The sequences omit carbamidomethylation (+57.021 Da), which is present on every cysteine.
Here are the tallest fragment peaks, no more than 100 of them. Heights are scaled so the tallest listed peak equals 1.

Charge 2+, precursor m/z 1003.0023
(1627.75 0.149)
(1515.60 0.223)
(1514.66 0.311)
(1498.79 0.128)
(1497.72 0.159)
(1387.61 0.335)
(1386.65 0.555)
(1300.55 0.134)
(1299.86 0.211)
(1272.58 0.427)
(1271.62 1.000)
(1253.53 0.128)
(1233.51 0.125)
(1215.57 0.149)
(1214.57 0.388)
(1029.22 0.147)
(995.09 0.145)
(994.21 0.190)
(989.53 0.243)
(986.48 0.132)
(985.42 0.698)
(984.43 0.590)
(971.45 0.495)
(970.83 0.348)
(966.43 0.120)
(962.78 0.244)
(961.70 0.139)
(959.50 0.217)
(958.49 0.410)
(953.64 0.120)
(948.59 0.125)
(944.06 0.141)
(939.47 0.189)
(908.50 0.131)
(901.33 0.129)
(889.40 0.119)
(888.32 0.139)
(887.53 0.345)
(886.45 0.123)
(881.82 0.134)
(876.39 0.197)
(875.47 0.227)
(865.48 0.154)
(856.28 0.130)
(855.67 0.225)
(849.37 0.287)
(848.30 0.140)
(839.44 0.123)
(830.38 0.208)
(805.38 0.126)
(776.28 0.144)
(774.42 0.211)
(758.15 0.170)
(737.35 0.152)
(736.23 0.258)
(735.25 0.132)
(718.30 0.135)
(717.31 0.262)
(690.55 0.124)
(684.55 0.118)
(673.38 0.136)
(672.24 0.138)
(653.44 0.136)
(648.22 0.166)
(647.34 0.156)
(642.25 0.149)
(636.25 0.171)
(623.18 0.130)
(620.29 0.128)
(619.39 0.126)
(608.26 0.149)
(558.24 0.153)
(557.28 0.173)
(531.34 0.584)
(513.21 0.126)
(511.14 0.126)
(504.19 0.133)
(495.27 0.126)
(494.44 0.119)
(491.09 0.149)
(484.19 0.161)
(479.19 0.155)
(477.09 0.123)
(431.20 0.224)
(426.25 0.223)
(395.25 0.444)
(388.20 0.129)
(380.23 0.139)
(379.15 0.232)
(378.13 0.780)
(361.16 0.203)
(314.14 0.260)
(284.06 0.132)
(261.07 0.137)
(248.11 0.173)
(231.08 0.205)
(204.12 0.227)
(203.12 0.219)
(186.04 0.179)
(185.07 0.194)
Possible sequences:
- MVM(ox)IQDGPQNTGADK(+8)PLR(+10) - fairly high
Molecular formula: C70[13C]12H139N19[15N]6O28S2
Theoretical neutral mass: 2003.9887 Da
Explained intensity: 39%
Bonds covered: 13 of 17
Protein: Far upstream element-binding protein 1 (FUBP1, Q96AE4)
Position in protein: 219-236
Neutral mass: 2003.990 Da
Residues the ladder does not order: M1-V2, G12-D14, P16-L17
Peak annotations: 185.07 y1; 203.12 a2; 231.08 b2; 378.13 b3; 379.15 b3 M+1; 395.25 y3; 491.09 b4; 495.27 y9(2+); 531.34 y4; 619.39 b5; 636.25 y12(2+); 717.31 y6 or b6-NH3; 774.42 y7; 875.47 y8; 888.32 b8; 989.53 y9; 994.21 precursor-H2O(2+); 1214.57 y11; 1215.57 y11 M+1; 1271.62 y12; 1272.58 y12 M+1; 1386.65 y13; 1387.61 y13 M+1; 1497.72 y14-NH3; 1498.79 y14-NH3 M+1; 1514.66 y14; 1515.60 y14 M+1; 1627.75 y15

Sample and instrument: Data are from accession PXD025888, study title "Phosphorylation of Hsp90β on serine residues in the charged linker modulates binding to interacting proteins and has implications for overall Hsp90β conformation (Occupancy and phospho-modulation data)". Organism: Homo sapiens. Analysis was carried out on Orbitrap Fusion. Fragment masses are of low resolution, good to about 0.5 m/z.